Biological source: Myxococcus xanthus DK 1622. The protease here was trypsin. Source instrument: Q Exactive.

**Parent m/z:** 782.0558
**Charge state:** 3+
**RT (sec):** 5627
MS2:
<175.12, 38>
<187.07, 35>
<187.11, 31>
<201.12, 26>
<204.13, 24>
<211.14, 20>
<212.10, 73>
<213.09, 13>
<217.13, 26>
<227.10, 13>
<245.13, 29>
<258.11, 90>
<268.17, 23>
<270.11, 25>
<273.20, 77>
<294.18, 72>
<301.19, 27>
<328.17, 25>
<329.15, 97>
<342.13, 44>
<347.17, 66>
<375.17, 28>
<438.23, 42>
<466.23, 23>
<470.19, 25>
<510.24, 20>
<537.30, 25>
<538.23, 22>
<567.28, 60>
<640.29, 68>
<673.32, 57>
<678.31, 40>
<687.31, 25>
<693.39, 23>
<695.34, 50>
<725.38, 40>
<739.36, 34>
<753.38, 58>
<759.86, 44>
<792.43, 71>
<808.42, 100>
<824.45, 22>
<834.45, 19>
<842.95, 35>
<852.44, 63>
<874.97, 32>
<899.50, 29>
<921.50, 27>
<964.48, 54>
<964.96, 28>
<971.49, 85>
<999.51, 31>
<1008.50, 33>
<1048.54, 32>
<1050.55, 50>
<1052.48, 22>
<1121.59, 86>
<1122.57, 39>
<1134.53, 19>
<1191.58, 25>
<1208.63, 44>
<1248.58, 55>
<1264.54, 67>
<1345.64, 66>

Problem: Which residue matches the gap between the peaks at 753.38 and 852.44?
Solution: It works out to 99.06, which fits valine (V) (residue mass 99.07).

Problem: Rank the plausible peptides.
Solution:
- LPEDQGIVFPGGYYLQTGDFK [99%]

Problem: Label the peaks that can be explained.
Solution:
294.18  y2
466.23  y4
567.28  y5
695.34  y6
808.42  y7
971.49  y8
1134.53  y9
1191.58  y10
1248.58  y11
1345.64  y12
673.32  y12^2+
211.14  b2
640.29  b6
753.38  b7
852.44  b8
999.51  b9
678.31  y6-NH3
834.45  b8-H2O
725.38  a7
824.45  a8
212.10  internal PGG
342.13  internal PED
375.17  internal PGGY
470.19  internal PEDQ
538.23  internal PGGYY

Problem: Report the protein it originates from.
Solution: DNA repair protein (MXAN_3572, Q1D6G1), residues 314 to 334.

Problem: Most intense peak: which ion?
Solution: Identity of m/z 808.42: y7 - the last 7 residues (LQTGDFK), charge 1+.